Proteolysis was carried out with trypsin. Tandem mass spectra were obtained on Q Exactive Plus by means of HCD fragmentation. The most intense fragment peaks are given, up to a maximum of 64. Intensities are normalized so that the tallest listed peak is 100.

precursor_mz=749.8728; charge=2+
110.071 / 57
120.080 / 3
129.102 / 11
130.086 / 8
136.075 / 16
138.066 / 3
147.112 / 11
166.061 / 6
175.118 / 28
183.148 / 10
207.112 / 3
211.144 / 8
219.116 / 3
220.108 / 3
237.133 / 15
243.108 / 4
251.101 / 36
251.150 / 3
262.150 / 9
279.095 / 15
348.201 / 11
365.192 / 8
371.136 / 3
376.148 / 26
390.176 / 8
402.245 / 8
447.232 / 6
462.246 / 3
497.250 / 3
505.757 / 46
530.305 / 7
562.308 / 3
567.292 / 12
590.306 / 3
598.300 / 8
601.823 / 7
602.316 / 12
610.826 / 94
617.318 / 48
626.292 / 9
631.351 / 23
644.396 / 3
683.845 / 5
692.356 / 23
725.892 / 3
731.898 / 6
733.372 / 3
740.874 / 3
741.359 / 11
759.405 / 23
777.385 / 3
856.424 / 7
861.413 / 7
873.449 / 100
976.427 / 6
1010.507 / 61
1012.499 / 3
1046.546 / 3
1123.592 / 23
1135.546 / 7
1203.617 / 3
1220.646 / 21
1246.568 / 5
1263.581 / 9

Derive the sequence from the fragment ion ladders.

Precursor (2+) at m/z 749.8728: neutral mass 1497.731 Da.

From the C-terminus, the y series, with water plus one proton (19.018) as its origin:
y1 175.118: +156.100 = R
y3 402.245: +227.127 = a gap that may be A + R, or L/I + N, or Q + V (this step gives no order)
y4 530.305: +128.060 = Q
y5 631.351: +101.046 = T
y6 759.405: +128.054 = Q
y7 873.449: +114.044 = N
y8 1010.507: +137.058 = H
y9 1123.592: +113.085 = L/I
y10 1220.646: +97.054 = P
Subtracting the last y ion from MH+: 278.09 = a gap that may be D + Y, or F + M, or M + M(+15.99) (this step gives no order)

We read the b series from the N-terminus, starting from a proton (1.007):
b2 279.095: +278.088 = a gap that may be D + Y, or M + M(+15.99) (this step gives no order)
b3 376.148: +97.053 = P
b5 626.292: +250.144 = a gap that may be H + L/I (this step gives no order)

The steps fix (278.088 Da)PLHNQTQ(227.127 Da)R, where a mass stands for residues that they leave open. Any L could be I.

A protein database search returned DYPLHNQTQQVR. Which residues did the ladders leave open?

278.088 = DY (calculated 278.090)
227.127 = QV (calculated 227.127)
Peptide mass: 1497.732 Da (calculated).

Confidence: firm
Annotated peaks:
110.071,immonium H
136.075,immonium Y
175.118,y1
183.148,int PL-CO
211.144,int PL
243.108,int NQ
251.101,a2
251.150,int LH
279.095,b2
348.201,int PLH
365.192,int LHN
376.148,b3
402.245,y3
462.246,int PLHN
497.250,y8-NH3++
505.757,y8++
530.305,y4
590.306,int PLHNQ
601.823,y10-H2O++
602.316,y10-NH3++
610.826,y10++
626.292,b5
631.351,y5
683.845,y11-NH3++
692.356,y11++
741.359,parent-NH3++
759.405,y6
856.424,y7-NH3
873.449,y7
1010.507,y8
1123.592,y9
1203.617,y10-NH3
1220.646,y10